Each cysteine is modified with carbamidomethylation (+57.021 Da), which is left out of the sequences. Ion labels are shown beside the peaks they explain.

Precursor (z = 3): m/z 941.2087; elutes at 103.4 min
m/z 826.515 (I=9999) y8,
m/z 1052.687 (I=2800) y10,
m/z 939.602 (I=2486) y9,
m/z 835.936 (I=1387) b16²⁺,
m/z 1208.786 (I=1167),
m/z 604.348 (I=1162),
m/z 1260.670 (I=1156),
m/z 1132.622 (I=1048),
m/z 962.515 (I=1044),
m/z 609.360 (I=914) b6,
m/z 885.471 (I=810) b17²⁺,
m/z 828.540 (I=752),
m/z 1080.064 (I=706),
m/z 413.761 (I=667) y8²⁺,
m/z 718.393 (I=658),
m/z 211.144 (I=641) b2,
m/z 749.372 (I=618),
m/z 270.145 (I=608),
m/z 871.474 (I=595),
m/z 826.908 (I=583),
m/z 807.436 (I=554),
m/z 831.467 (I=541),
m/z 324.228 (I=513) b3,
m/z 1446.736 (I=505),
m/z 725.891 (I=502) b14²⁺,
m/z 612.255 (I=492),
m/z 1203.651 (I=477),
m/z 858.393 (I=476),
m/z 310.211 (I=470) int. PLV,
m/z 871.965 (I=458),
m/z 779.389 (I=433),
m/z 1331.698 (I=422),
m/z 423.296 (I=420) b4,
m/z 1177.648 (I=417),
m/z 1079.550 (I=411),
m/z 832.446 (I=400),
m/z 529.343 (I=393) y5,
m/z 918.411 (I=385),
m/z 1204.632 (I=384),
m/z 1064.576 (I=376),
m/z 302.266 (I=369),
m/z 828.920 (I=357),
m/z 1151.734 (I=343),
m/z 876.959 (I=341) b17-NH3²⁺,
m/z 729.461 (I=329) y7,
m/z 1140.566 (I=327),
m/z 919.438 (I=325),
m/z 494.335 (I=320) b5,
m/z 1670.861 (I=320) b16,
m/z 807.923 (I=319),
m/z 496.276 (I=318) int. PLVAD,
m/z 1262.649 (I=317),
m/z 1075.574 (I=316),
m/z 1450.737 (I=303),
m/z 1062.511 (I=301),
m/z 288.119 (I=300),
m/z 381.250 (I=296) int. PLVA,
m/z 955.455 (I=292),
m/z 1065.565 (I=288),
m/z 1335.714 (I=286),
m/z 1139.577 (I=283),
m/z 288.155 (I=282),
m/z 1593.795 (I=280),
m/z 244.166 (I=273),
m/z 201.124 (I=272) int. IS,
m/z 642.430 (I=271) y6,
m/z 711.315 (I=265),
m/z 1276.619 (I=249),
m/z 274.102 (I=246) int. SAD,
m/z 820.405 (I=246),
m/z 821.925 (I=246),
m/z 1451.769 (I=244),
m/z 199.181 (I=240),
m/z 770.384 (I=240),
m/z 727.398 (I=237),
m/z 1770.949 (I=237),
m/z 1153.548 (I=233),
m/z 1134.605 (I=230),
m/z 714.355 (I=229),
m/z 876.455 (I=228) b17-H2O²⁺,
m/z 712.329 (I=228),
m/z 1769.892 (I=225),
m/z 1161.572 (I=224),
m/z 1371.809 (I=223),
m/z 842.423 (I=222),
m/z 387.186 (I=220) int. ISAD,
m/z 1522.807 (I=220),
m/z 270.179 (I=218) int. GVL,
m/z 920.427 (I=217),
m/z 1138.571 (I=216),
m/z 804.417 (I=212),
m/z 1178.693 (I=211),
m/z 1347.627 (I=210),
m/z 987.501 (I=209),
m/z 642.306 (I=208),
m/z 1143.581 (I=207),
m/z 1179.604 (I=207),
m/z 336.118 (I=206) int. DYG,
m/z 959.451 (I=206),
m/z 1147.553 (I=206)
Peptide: IPLVADPTKEISADYGVLIPSLGIALR, 99%
Formula: C130H217N31O38
Precursor error: +1.5 ppm
Explained intensity: 47%
Cleavages seen: 13 of 26
Organism: Ectocarpus siliculosus
Neutral mass: 2820.604 Da

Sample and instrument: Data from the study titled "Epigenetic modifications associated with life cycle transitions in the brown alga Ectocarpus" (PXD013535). The sample was obtained from Ectocarpus siliculosus. The sample: strain: Ec32; material: histones from isolated nuclei; extract: acid-extracted histones, SDS-PAGE gel band, protease digest. The proteins were cleaved with trypsin. Precursors were fragmented using HCD; instrument: Q Exactive HF-X.